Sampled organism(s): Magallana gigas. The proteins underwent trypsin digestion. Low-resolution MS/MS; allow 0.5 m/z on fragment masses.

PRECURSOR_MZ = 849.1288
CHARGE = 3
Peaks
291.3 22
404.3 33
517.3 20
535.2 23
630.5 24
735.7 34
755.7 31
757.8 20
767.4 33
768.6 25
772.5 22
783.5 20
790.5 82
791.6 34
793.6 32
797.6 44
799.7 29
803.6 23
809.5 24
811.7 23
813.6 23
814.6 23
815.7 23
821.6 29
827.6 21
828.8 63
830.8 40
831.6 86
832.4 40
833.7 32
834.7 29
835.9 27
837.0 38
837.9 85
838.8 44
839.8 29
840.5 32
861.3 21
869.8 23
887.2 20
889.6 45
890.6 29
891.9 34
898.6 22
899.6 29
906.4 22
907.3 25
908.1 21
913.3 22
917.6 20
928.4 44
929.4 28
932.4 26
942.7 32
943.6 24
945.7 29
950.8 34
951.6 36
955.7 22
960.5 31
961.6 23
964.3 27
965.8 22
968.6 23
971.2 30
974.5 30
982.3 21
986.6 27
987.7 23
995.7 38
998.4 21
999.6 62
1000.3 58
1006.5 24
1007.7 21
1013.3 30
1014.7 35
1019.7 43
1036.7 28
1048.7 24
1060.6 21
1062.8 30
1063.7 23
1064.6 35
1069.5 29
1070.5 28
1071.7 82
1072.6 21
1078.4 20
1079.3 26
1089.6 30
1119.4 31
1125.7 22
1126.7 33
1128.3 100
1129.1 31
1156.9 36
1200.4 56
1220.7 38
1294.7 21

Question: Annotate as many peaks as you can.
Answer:
  1128.3 b20^2
  1071.7 b19^2
  790.5 y7
  828.8 b15^2
  1200.4 b22^2
  889.6 y8
  1220.7 y11
  1156.9 b21^2
  791.6 y7 isotope
  767.4 y21^3 or b7-18
  404.3 y4
  793.6 b14^2
  960.5 y9
  1089.6 y10
  890.6 y8 isotope
  945.7 y17^2
  630.5 y6
  961.6 y9 isotope
  291.3 y3
  772.5 y7-18
  898.6 b8
  1125.7 b10
  517.3 y5

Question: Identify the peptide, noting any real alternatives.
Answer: VFSKPPELVQTVMEAVC(+57.02)ILLGSK, 0.99

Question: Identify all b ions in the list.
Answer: b8, b10, b14, b15, b19, b20, b21 and b22.

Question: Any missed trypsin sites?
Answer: Zero missed sites.